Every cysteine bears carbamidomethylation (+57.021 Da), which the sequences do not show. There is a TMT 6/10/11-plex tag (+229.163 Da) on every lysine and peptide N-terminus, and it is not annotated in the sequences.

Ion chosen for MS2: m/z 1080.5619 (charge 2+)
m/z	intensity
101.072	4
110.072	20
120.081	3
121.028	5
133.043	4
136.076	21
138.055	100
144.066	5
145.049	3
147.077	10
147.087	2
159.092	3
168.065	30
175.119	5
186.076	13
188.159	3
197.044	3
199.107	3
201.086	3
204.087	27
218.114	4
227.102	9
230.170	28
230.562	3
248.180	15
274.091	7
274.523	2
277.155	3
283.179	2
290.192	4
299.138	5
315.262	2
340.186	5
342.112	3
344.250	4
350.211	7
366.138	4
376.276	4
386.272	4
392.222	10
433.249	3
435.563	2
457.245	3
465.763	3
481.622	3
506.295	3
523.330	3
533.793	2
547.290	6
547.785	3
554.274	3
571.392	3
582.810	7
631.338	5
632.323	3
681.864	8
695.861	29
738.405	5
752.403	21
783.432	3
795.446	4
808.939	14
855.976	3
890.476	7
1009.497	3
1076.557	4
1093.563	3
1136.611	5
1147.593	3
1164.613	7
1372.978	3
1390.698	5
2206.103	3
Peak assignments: 147.077 = y1 +Q; 218.114 = y2 +A; 386.272 = b1 +R; 523.330 = b2 +H; 783.432 = b4 +PY; 1093.563 = b6 +FY; 1164.613 = b7 +A; 582.810 = b7++; 631.338 = b8++ +P; 1390.698 = b9 +E; 695.861 = b9++; 752.403 = b10++ +L; 808.939 = b11++ +L; 890.476 = b12++ +Y; 201.086 = y2-NH3; 506.295 = b2-NH3; 1076.557 = b6-NH3; 1147.593 = b7-NH3; 340.186 = internal-PEL; 101.072 = imm Q; 110.072 = imm H; 120.081 = imm F; 136.076 = imm Y; 230.170 = cleaved tag
Leading candidate: RHPYFYAPELLYYAQ
Reliability: 0.99
Modified residues: only the fixed ones; Molecular formula: C103[13C]4H147N22[15N]O25; Precursor error: +2.3 ppm; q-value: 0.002; From protein: Albumin (ALB, P49822); Organism: Canis lupus; Precursor neutral mass: 2159.109 Da; Specificity: one end was not made by the enzyme

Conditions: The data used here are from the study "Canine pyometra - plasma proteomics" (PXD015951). The sample comes from Canis lupus familiaris. Lithium-heparin plasma; BCA, reduction (DTT), alkylation (IAA), acetone precipitation, trypsin digestion; TMT sixplex labelling with pooled internal standard at 126; nanoLC C18 50 cm, 120 min gradient; Q Exactive Plus DDA Top8 positive mode, HCD. Sample conditions: material: blood plasma. Digestion of the proteins employed trypsin. These spectra were measured on Q Exactive Plus.